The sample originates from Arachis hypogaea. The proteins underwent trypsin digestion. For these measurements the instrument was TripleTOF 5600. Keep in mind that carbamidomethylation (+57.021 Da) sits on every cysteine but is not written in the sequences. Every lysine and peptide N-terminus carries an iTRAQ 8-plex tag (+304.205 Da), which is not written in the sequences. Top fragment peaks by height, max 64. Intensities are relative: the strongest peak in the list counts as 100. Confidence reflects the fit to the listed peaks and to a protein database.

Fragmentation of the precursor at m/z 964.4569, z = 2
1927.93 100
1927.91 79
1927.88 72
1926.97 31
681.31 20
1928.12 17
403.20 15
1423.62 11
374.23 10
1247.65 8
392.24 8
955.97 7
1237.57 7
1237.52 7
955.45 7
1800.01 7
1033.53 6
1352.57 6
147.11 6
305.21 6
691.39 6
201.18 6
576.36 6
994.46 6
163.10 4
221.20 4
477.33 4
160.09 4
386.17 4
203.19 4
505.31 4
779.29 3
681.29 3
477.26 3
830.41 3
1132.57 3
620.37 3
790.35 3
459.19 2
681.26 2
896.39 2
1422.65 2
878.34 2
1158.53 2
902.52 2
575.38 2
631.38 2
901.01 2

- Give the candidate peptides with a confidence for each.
  SLADNEVVDYDNNR, 99%

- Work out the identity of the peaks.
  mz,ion
305.21,cleaved tag
386.17,y3-NH3
392.24,b1
403.20,y3
477.33,a2
576.36,b3
681.29,y5
691.39,b4
779.29,y6-NH3
955.45,parent-H2O 2+
955.97,parent-NH3 2+
994.46,y8
1033.53,b7
1237.52,y10
1247.65,b9
1352.57,y11
1423.62,y12
1927.93,parent

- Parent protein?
  PH domain-containing protein (Ahy_A01g004426, A0A445EW22), residues 132 to 145 (shared; other genes: 1).